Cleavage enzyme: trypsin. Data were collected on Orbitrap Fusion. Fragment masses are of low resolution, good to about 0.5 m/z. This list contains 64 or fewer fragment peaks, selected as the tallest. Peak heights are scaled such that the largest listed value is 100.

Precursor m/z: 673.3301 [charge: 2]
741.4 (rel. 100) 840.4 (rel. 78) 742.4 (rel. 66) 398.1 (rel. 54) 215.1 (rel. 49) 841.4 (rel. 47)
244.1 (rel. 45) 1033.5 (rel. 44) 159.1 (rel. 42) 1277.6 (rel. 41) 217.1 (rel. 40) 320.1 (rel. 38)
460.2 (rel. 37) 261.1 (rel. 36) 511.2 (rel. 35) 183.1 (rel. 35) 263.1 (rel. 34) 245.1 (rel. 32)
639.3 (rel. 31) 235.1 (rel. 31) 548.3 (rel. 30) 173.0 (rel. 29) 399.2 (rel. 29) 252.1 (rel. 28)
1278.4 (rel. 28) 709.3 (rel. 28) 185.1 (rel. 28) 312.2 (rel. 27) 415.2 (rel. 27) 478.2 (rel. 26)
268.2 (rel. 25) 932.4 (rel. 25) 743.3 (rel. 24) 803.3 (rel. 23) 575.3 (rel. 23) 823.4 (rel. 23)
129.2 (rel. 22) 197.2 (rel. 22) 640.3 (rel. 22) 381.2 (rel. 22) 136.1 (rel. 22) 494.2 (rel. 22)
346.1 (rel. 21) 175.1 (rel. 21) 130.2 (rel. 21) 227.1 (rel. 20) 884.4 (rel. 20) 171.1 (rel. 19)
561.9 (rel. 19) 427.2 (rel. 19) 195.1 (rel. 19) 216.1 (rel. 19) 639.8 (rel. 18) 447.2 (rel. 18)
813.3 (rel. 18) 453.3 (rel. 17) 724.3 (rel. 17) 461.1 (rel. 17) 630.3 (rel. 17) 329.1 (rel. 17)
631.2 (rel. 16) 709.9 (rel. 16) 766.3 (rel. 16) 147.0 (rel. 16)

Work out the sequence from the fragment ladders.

Precursor neutral mass is 1344.646 Da (m/z 673.3301, charge state 2+).

y ladder as read from the C-terminus, with water plus a proton (19.018) as the base:
y1 147.0: +128.0 = K/Q
y2 261.1: +114.1 = N
y3 398.1: +137.0 = H
y4 511.2: +113.1 = L/I
y5 640.3: +129.1 = E
y6 741.4: +101.1 = T
y7 840.4: +99.0 = V
End of the y ladder to MH+: 505.3 = a gap of unknown composition

b series, N-terminal end first, starting from the mass of a proton (1.007):
b2 263.1: +262.1 = a gap that may be D + F, or D + M(+15.99), or M + M, or V + Y (this step gives no order)
b3 320.1: +57.0 = G

The complement of y 840.4 lies 186.2 from b 320.1: W

Sequence with mass gaps: {262.1}GWVTELHN(K/Q). L is written for L/I.

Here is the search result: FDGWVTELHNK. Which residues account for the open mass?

FD weighs 262.095, for the gap of 262.1.
The whole peptide comes to 1344.646 Da, against 1344.646 measured.

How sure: 99%
Fragment annotation:
* 147.0 = y1
* 159.1 = immonium W
* 235.1 = a2
* 244.1 = y2-NH3
* 261.1 = y2
* 263.1 = b2
* 320.1 = b3
* 381.2 = y3-NH3
* 398.1 = y3
* 478.2 = a4
* 494.2 = y4-NH3
* 511.2 = y4
* 640.3 = y5
* 724.3 = y6-NH3
* 741.4 = y6
* 823.4 = y7-NH3
* 840.4 = y7
* 841.4 = y7 isotope